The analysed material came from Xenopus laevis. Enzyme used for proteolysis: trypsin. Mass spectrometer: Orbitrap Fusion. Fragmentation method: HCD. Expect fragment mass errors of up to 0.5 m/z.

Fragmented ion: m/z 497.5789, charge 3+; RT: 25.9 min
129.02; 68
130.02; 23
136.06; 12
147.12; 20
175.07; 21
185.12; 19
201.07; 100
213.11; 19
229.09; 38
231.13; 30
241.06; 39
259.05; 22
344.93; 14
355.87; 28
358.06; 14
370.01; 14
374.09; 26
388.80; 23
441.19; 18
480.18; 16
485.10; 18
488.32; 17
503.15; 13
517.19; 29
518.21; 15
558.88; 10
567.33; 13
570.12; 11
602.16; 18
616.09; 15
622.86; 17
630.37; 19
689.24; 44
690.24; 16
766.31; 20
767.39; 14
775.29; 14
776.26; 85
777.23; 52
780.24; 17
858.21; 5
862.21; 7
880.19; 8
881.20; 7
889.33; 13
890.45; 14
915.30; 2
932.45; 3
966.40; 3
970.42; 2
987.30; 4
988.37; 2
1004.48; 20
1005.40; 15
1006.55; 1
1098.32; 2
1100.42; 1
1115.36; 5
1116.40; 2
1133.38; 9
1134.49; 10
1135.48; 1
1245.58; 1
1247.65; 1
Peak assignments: y1 +K 147.12, y4 +LKE 517.19, y6 +GD 689.24, y7 +S 776.26, y7++ 388.80, y8 +I 889.33, y9 +D 1004.48, y9++ 503.15, y10 +E 1133.38, y10++ 567.33, b2 +VE 229.09, b5 +EED 602.16, y1-H2O 129.02, y9-NH3 987.30, y10-H2O 1115.36, y11-H2O++ 622.86, a2 201.07, y2-NH3 or y4++ 259.05, b3 or b6++ 358.06, y6 iso1 690.24, y7 iso1 777.23, y9-NH3 iso1 988.37, y9 iso1 1005.40, y10-H2O iso1 1116.40
Candidate sequences: {"VEEEDISGDLKEK": "99%"}
Elemental formula: C62H103N15O27 | Calculated mass: 1489.7148 Da | Precursor mass error: +0.1 ppm | Bonds covered: 8 of 12 | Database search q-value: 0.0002 | Residues whose order the peaks leave open: V1-E2, G8-D9, L10-E12